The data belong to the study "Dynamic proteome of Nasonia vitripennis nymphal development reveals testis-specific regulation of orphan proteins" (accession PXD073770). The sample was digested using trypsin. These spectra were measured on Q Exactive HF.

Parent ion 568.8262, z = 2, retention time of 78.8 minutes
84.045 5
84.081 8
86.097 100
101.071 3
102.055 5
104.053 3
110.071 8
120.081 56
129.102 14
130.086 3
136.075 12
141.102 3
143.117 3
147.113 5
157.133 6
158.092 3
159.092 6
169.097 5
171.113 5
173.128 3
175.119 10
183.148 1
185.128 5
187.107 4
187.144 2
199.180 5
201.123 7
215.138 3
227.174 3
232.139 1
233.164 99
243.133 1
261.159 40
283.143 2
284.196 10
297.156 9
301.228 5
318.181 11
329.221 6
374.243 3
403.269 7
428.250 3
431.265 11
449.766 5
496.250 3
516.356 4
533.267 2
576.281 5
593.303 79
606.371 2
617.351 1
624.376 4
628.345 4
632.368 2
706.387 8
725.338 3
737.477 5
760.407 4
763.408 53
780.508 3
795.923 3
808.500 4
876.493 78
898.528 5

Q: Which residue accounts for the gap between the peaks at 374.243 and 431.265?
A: Gap of 57.022 observed, consistent with residue mass 57.021 for glycine (G).

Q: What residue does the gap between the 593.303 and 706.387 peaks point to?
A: The residue mass of leucine or isoleucine (L/I) is 113.084, which matches the gap of 113.084.

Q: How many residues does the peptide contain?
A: It has 10 residues.

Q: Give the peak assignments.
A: 175.119 y1, 232.139 y2, 496.250 y4, 593.303 y5, 297.156 y5^2, 706.387 y6, 763.408 y7, 876.493 y8, 261.159 b2, 374.243 b3, 431.265 b4, 158.092 y1-NH3, 576.281 y5-NH3, 233.164 a2, 403.269 a4, 143.117 internal LG-CO, 171.113 internal LG, 199.180 internal IL-CO, 227.174 internal IL, 284.196 internal ILG, 86.097 imm. L/I, 120.081 imm. F, 136.075 imm. Y

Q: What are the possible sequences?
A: {"FILGLPTYGR": "99%"}